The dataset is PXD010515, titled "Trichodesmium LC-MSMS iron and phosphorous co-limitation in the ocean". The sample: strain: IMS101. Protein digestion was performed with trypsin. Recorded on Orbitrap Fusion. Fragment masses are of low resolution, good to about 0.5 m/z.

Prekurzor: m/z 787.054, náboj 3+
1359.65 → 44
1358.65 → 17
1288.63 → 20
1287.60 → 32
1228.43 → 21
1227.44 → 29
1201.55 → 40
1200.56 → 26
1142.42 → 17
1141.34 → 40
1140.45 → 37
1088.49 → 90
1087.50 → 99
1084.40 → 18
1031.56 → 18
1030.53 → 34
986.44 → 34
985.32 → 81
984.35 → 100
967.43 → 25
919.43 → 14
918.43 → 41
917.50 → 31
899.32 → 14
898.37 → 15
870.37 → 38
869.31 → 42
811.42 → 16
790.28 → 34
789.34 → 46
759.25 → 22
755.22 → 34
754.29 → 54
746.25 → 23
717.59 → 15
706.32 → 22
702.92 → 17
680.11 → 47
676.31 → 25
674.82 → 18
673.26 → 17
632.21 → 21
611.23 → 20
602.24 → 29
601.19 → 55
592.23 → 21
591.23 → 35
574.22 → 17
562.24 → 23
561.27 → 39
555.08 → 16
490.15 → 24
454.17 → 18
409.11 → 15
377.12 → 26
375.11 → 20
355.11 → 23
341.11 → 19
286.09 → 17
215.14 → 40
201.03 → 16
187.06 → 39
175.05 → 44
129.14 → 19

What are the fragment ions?
y1 +R at 175.05, y3 +SD at 377.12, y4 +I at 490.15, y5 +T at 591.23, y6 +Y at 754.29, y7 +D at 869.31, y8 +D at 984.35, y10 +GV at 1140.45, y11 +S at 1227.44, b4 at 454.17, b5 +F at 601.19, b7 +PI at 811.42, b8 +S at 898.37, b14(2+) at 746.25, y5-17 at 574.22, b9-18 at 967.43, b13-17 at 1358.65, b20-17(2+) or b20-18(2+) at 1084.40, b5+i at 602.24, y6+i at 755.22, y11+i at 1228.43

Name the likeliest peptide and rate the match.
#1 KPLDFPISSFSGVDDYTISDR - almost certain, 99%

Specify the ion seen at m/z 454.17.
Peak at m/z 454.17, assigned b4: the first 4 residues (KPLD), charge 1+.

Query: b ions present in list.
b4, b5, b7, b8 and b14.

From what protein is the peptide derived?
Beta-ketoacyl synthase (Tery_3822, Q10Y08), residues 1285 to 1305.